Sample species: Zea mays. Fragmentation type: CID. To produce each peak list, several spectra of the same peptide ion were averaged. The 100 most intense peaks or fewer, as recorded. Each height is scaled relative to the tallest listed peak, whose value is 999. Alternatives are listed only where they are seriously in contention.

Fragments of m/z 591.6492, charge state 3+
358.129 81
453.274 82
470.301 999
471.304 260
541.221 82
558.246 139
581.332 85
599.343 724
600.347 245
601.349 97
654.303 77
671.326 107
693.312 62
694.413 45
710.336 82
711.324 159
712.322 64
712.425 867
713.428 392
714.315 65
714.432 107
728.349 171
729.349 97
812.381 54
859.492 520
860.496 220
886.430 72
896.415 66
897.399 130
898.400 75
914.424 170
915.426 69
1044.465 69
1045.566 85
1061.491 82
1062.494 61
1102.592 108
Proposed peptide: SLDQNLGWFLEPVVR
Reliability: 99%
PTMs: none | Calculated mass: 1771.9257 Da | Bond coverage: 7 of 14
Ions assigned:
DQN internal	358.13
y4-NH3	453.27
y4	470.30
y4 M+1	471.30
b5-NH3	541.22
b5	558.25
y5-H2O	581.33
y5	599.34
y5 M+1	600.35
y5 M+2	601.35
b6-NH3	654.30
b6	671.33
y6-H2O	694.41
b7-H2O	710.34
b7-NH3	711.32
b7-NH3 M+1	712.32
y6	712.43
y6 M+1	713.43
y6 M+2	714.43
b7	728.35
b7 M+1	729.35
y7	859.49
y7 M+1	860.50
a8	886.43
b8-H2O	896.42
b8-NH3	897.40
b8-NH3 M+1	898.40
b8	914.42
b8 M+1	915.43
b9-NH3	1044.47
y8	1045.57
b9	1061.49
b9 M+1	1062.49
y9	1102.59